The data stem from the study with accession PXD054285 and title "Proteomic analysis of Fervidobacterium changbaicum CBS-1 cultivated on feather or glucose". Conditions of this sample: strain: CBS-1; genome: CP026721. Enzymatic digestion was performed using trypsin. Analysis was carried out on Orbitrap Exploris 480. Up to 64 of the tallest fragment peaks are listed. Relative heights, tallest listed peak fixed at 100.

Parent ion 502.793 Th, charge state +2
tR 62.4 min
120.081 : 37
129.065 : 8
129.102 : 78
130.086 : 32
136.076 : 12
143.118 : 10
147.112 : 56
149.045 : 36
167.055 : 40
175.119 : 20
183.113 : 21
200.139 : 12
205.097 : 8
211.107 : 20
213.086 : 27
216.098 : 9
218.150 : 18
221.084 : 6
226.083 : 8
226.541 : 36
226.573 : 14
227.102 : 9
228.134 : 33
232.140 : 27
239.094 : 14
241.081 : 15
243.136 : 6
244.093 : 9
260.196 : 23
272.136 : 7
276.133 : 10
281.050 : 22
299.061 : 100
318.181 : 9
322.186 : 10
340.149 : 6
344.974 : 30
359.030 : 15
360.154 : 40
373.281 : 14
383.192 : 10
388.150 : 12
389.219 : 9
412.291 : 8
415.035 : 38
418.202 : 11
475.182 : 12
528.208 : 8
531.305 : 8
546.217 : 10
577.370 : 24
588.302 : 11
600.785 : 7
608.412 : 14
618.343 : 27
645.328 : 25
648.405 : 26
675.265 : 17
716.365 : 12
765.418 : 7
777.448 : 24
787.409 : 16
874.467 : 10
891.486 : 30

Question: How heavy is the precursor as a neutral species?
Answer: 1003.571 Da, from (m/z − 1.00728) × 2.

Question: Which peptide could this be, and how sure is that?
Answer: LNEAGFLIK 0.99

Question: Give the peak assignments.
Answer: {"y1+": 147.112, "y2+": 260.196, "y3+": 373.281, "y5+": 577.370, "y6+": 648.405, "y7+": 777.448, "y8+": 891.486, "b2+": 228.134, "y1-H2O+": 129.102, "y1-NH3+": 130.086, "y8-NH3+": 874.467, "b2-NH3+": 211.107, "b3-NH3+": 340.149, "a2+": 200.139, "int. AGF": 276.133, "int. GFL": 318.181, "int. AGFL": 389.219, "immonium F": 120.081}
Probably mixed in: AVKIPVIAAGGIADGR/3 at m/z 503.30, with y1+ 175.119, y2+ 232.140, b4+ 412.291, y4+ 418.202, b6+ 608.412, y7+ 645.328, y8+ 716.365, y9+ 787.409